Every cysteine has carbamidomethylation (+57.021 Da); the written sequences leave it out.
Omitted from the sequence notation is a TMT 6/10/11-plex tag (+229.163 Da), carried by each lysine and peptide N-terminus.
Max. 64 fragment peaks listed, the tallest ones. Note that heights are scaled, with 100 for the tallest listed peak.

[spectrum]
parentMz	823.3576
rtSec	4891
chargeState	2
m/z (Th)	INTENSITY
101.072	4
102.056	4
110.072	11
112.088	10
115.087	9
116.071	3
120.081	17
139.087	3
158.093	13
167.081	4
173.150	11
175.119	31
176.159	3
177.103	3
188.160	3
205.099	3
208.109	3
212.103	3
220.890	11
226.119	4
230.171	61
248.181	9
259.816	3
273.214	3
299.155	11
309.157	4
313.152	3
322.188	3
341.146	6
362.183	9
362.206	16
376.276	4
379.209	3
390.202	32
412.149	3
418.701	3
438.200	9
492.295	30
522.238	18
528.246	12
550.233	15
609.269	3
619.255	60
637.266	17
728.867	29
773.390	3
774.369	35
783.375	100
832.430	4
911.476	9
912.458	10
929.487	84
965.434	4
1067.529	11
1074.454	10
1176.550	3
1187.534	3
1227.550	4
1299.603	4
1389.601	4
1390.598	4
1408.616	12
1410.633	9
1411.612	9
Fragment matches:
m/z 175.119: y1 +R
m/z 322.188: y2 +F
m/z 379.209: y3 +G
m/z 492.295: y4 +L
m/z 832.430: y7 +PNE
m/z 929.487: y8 +P
m/z 390.202: b1 +C
m/z 550.233: b2 +C
m/z 158.093: y1-NH3
m/z 362.183: y3-NH3
m/z 911.476: y8-H2O
m/z 912.458: y8-NH3
m/z 619.255: b3-H3PO4
m/z 362.206: a1
m/z 522.238: a2
m/z 774.369: precursor-H3PO4++
m/z 177.103: int GF-CO
m/z 205.099: int GF
m/z 212.103: int PN
m/z 309.157: int PPN
m/z 341.146: int PNE
m/z 438.200: int PPNE
m/z 102.056: immonium E
m/z 112.088: immonium R-NH3
m/z 120.081: immonium F
m/z 230.171: cleaved tag
First choice: CCS(+79.97)PPNELGFR (confidence 99%)
Mods: phosphorylation on S3
Calculated monoisotopic mass: 1644.6993 Da
Matched intensity: 59%
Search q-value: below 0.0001
Taxon: Mus musculus
Precursor neutral mass: 1644.701 Da
Stretches of unproven order: P5-E7

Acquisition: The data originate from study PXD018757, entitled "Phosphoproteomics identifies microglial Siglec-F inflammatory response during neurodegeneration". The origin of the sample is Mus musculus. Conditions of this sample: method: TMT labelled, phosphopeptide enrichment, LC-MS/MS. Digest: trypsin. The fragments were produced by HCD.